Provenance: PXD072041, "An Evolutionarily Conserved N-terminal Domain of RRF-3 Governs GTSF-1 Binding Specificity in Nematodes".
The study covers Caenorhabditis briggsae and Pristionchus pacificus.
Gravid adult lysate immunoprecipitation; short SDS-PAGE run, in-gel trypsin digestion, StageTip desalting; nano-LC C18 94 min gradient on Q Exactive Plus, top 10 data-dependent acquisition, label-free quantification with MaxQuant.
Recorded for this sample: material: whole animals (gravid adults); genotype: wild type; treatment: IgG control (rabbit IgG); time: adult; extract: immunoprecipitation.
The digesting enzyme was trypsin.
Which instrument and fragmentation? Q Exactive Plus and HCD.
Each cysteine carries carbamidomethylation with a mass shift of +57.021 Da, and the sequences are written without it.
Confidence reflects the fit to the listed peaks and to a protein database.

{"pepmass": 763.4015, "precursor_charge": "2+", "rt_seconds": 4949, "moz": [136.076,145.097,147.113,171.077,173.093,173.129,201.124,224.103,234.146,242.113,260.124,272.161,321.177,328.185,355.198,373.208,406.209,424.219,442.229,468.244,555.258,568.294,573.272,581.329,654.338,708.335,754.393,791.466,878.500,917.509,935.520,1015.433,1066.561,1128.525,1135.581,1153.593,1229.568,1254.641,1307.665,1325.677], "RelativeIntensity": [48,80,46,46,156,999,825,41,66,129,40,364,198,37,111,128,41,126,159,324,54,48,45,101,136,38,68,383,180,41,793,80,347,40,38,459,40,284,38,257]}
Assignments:
147.113	y1
234.146	y2
321.177	y3
468.244	y4
581.329	y5
791.466	y7
878.500	y8
935.520	y9
1066.561	y10
1153.593	y11
1254.641	y12
1325.677	y13
201.124	b2
272.161	b3
373.208	b4
917.509	y9-H2O
1135.581	y11-H2O
568.294	y11-H2O²⁺
1307.665	y13-H2O
654.338	y13-H2O²⁺
355.198	b4-H2O
442.229	b5-H2O
573.272	b6-H2O
173.129	a2
754.393	parent-H2O²⁺
145.097	internal AT-CO
173.093	internal AT
224.103	internal GSP-H2O
242.113	internal GSP
260.124	internal ATS
Ranked matches:
  SIATSMGSPLIFSSK, probability 99%
Chemical formula: C67H112N16O22S; Species: Pristionchus pacificus; Residues the ladder does not order: S1-I2, P9-L10